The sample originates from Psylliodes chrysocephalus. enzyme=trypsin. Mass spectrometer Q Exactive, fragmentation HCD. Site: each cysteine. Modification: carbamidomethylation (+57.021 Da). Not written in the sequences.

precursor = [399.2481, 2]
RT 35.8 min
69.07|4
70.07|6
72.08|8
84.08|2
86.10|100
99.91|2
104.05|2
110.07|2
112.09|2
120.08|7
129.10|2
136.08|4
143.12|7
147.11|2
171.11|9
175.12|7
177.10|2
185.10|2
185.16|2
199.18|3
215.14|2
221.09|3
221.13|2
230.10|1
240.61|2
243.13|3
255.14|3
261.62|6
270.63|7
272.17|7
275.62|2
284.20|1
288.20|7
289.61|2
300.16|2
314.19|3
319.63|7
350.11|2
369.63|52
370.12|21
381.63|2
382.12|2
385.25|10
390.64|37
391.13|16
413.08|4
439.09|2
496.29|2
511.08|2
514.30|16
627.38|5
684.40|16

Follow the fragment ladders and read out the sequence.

Precursor (2+) at m/z 399.2481: neutral mass 796.482 Da.

Series: y; read from: C-terminus; start: water plus a proton (19.018):
y1 175.12: +156.10 = R
y2 272.17: +97.05 = P
y3 385.25: +113.08 = L/I
y4 514.30: +129.05 = E
y5 627.38: +113.08 = L/I
y6 684.40: +57.02 = G
MH+ minus the last y ion: 113.09 = L/I

We read the b series from the N-terminus, starting from a proton (1.007):
b2 171.11: +170.10 = a mass that would fit A + V, or G + L/I
b3 284.20: +113.09 = L/I

The matching peptide is IGIEIPR; 796.481 Da is its calculated mass. The masses do not tell L from I, so that choice is not read from the ladders.

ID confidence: 99%
Ion assignments: 175.12 y1, 272.17 y2, 385.25 y3, 514.30 y4, 627.38 y5, 314.19 y5^2, 684.40 y6, 171.11 b2, 284.20 b3, 255.14 y2-17, 496.29 y4-18, 143.12 a2, 215.14 internal-IE-28, 243.13 internal-IE, 300.16 internal-GIE, 70.07 imm. P, 86.10 imm. L/I, 112.09 imm. R-17